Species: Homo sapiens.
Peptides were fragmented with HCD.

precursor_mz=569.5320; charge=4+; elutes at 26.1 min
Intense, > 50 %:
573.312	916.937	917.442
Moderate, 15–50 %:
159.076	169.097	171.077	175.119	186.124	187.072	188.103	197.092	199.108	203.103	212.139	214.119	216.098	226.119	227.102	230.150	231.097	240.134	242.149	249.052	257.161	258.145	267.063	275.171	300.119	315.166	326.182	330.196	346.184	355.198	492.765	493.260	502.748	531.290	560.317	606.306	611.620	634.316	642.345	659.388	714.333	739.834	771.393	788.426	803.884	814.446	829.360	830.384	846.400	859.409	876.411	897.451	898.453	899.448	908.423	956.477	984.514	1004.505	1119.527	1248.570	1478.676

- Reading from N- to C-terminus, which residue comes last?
  Lysine, i.e. K.

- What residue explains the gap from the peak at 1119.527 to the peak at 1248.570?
  They sit 129.043 apart, and that matches glutamate (E) (residue mass 129.043).

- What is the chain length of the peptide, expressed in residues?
  Length: 19 residues.

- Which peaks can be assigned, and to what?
  y2 275.171
y4 560.317
y5 659.388
y5^2+ 330.196
y6 788.426
y8 1004.505
y8^2+ 502.748
y9 1119.527
y10 1248.570
y12 1478.676
y12^2+ 739.834
y13^2+ 803.884
y15^2+ 916.937
y15^3+ 611.620
b2 214.119
b3 315.166
y2-18 257.161
y2-17 258.145
y6-17 771.393
y7-18 899.448
y14-18^2+ 859.409
y15-17^2+ 908.423
b2-17 197.092
b6-18^2+ 326.182
a2 186.124
int(KPE) 355.198
int(PEKTEE) 714.333
y15^2+ iso1 917.442

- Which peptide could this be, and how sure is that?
  VNTKPEKTEEDSEEVREQK (0.99)

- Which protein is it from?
  Hsp90 co-chaperone Cdc37 (CDC37, Q16543), residues 129 to 147.

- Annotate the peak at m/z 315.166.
  m/z 315.166, ion b3, the first 3 residues (VNT), charge 1+.

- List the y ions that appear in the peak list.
  y2, y4, y5, y6, y8, y9, y10, y12, y13 and y15.